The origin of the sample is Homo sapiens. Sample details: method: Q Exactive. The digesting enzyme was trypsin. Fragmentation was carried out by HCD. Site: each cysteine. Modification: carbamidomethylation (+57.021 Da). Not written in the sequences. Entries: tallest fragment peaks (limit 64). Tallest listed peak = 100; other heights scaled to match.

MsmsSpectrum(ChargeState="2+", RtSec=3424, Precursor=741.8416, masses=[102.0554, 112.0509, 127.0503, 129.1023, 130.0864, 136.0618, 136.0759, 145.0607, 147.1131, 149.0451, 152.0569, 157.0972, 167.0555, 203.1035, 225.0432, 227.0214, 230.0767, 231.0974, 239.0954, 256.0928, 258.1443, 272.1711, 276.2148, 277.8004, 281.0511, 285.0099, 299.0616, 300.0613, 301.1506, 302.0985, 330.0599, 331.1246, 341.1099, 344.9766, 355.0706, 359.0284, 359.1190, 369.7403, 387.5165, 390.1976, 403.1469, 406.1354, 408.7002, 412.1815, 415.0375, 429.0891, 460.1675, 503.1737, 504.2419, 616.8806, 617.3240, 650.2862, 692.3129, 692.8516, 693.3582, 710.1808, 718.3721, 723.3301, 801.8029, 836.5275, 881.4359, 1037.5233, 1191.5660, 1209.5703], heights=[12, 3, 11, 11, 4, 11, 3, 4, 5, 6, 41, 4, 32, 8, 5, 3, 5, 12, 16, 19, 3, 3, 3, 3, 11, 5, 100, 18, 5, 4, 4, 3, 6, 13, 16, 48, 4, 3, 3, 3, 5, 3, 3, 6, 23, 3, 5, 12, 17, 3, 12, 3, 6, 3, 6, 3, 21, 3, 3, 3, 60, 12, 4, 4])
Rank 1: (+43.01)-TEGDGVYTLNNEK (firm)
Modifications: carbamylation on the N-terminus | Chemical formula: C61H95N17O26 | Calculated mass: 1481.6634 Da | Mass error: +3.5 ppm | Taxon: Homo sapiens | Observed mass: 1481.669 Da
Fragment assignments: 102.0554 immonium E | 129.1023 y1-H2O | 130.0864 y1-NH3 | 136.0759 immonium Y | 145.0607 b1 | 147.1131 y1 | 230.0767 internal-GDG | 256.0928 b2-H2O | 258.1443 y2-H2O | 302.0985 internal-EGD | 331.1246 b3 | 359.1190 internal-EGDG | 390.1976 y3 | 503.1737 b5 | 504.2419 y4 | 617.3240 y5 | 718.3721 y6 | 881.4359 y7 | 1037.5233 y9 | 1191.5660 y11-H2O | 1209.5703 y11